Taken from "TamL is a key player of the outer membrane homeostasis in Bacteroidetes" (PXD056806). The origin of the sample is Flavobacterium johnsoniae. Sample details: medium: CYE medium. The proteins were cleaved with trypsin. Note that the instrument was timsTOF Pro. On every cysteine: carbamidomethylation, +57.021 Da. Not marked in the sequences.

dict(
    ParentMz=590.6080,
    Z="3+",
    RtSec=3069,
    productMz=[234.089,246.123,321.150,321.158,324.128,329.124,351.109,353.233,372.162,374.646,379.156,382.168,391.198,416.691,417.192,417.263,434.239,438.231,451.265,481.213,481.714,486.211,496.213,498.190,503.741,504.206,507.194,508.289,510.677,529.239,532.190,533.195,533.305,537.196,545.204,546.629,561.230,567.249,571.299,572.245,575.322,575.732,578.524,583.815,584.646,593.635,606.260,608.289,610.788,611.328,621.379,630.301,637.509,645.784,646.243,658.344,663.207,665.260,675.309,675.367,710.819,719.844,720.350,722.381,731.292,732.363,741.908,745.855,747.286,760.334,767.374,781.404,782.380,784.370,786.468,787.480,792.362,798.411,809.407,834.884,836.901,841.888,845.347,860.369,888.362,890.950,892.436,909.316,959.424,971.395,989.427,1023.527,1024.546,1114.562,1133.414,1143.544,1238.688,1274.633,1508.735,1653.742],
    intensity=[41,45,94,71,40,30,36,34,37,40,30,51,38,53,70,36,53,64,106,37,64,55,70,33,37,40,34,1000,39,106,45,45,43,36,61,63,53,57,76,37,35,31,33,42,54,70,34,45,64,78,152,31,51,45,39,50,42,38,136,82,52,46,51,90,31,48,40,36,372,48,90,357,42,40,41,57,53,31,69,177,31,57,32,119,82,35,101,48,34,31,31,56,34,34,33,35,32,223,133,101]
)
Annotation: 451.265 = y3, 508.289 = y4, 621.379 = y5, 781.404 = y6, 391.198 = y6^2+, 1023.527 = y8, 1274.633 = y10, 1508.735 = y12, 834.884 = y13^2+, 747.286 = b6, 860.369 = b7, 989.427 = b8, 321.158 = y2-17, 434.239 = y3-17, 892.436 = y7-18, 745.855 = y12-18^2+, 971.395 = b8-18, 486.211 = b8-18^2+, 234.089 = a2
Likeliest peptide: TCAYHNIECIGIYR
Confidence in the match: very strong
Lower-ranked matches: none close
Modifications: only the fixed ones
Formula: C76H116N22O23S2
Precursor error: -0.2 ppm
Matched intensity: 44%
Backbone bonds with an ion: 9 of 13
From protein: ATP-dependent 6-phosphofructokinase (pfkA, A0A1M5IE94)
Residues: 30-43
Species: Flavobacterium johnsoniae
Stretches of unproven order: A3-Y4, H5-N6, I12-R14